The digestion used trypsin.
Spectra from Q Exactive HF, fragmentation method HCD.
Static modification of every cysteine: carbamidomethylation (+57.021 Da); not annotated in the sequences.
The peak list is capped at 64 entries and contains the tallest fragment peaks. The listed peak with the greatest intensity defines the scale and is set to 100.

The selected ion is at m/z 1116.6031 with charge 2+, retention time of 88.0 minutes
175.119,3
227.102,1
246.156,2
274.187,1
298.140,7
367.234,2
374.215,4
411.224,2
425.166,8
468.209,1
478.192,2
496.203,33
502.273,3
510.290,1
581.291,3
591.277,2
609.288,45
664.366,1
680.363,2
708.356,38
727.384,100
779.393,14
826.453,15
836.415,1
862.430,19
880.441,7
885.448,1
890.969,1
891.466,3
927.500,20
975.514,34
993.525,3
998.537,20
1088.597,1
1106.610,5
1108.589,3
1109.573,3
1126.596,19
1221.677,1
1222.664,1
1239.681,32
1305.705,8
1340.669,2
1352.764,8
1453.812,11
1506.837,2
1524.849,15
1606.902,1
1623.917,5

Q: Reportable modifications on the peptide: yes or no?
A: Yes. To report: cyclisation to pyroglutamate on the N-terminus.

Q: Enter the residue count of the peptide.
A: Its length is 23 residues.

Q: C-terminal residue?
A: Arginine, written R.

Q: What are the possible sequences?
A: (pyro)-QSPEALVATILQATVPQGAGAAR
How sure: 99%

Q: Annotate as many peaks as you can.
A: y1 at 175.119; int PE at 227.102; y2 at 246.156; int PEA at 298.140; y4 at 374.215; int PEAL at 411.224; b4 at 425.166; a5 at 468.209; b5-H2O at 478.192; b5 at 496.203; y6 at 502.273; int PEALV at 510.290; a6 at 581.291; b6-H2O at 591.277; b6 at 609.288; a7 at 680.363; b7 at 708.356; y8 at 727.384; b8 at 779.393; y9 at 826.453; b9-H2O at 862.430; b9 at 880.441; y10 at 927.500; b10-H2O at 975.514; b10 at 993.525; y11 at 998.537; b11-H2O at 1088.597; b11 at 1106.610; y12-H2O at 1108.589; y12-NH3 at 1109.573; y12 at 1126.596; y13-H2O at 1221.677; y13-NH3 at 1222.664; y13 at 1239.681; b13 at 1305.705; y14 at 1352.764; y15 at 1453.812; y16-H2O at 1506.837; y16 at 1524.849; y17-NH3 at 1606.902; y17 at 1623.917

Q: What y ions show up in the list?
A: y1, y2, y4, y6, y8, y9, y10, y11, y12, y13, y14, y15, y16 and y17.

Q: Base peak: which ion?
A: The peak at m/z 727.384 is y8: the last 8 residues (PQGAGAAR), charge 1+.

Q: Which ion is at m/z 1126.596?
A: The signal at m/z 1126.596 is annotated y12: the last 12 residues (QATVPQGAGAAR), charge 1+.

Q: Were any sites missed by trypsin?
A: No, none.